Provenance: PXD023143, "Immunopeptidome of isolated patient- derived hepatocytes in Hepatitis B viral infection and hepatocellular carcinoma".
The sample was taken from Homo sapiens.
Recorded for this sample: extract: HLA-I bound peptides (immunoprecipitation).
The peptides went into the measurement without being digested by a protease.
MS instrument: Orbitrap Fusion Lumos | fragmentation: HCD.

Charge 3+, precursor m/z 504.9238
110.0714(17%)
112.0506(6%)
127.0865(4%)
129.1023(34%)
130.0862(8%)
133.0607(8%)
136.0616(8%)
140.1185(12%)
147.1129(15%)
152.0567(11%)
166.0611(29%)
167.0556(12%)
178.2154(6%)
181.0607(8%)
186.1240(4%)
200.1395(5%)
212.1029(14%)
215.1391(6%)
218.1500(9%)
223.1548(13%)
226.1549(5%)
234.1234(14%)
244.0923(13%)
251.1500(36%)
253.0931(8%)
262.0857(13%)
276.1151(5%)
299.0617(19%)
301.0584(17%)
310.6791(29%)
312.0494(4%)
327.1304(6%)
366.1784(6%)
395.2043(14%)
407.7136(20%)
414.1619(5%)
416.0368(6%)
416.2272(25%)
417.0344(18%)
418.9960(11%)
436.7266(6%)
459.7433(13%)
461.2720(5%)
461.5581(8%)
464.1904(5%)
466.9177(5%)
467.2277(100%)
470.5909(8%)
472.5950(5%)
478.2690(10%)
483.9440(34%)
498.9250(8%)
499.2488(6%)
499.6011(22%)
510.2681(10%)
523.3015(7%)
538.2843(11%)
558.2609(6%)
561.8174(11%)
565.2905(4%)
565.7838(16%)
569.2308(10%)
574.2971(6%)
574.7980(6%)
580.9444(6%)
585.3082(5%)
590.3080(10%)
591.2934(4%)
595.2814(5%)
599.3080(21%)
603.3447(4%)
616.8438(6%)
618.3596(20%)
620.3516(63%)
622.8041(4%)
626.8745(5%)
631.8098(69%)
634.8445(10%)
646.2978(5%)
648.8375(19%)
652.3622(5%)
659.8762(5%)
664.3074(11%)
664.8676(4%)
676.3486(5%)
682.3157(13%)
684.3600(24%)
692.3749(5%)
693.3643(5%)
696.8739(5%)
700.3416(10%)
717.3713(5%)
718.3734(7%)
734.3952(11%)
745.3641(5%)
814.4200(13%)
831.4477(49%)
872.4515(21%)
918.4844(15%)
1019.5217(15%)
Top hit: IHDQTSPNPKYRG
Estimated confidence: 0.99
Mass error: +1.0 ppm
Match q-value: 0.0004
Source protein: Tricarboxylate transport protein, mitochondrial (SLC25A1, P53007)
Neutral mass: 1511.750 Da
Residues the ladder does not order: Y11-G13
Annotation: 395.2043: y3+, 523.3015: y4+, 620.3516: y5+, 310.6791: y5++, 734.3952: y6+, 831.4477: y7+, 416.2272: y7++, 918.4844: y8+, 459.7433: y8++, 1019.5217: y9+, 510.2681: y9++, 574.2971: y10++, 631.8098: y11++, 700.3416: y12++, 467.2277: y12+++, 251.1500: b2+, 366.1784: b3+, 595.2814: b5+, 682.3157: b6+, 717.3713: y6-NH3+, 814.4200: y7-NH3+, 407.7136: y7-NH3++, 565.2905: y10-H2O++, 565.7838: y10-NH3++, 622.8041: y11-H2O++, 664.3074: b6-H2O+, 223.1548: a2+, 498.9250: p-H2O+++, 499.2488: p-NH3+++, 110.0714: Imm-H, 574.7980: y10++ iso1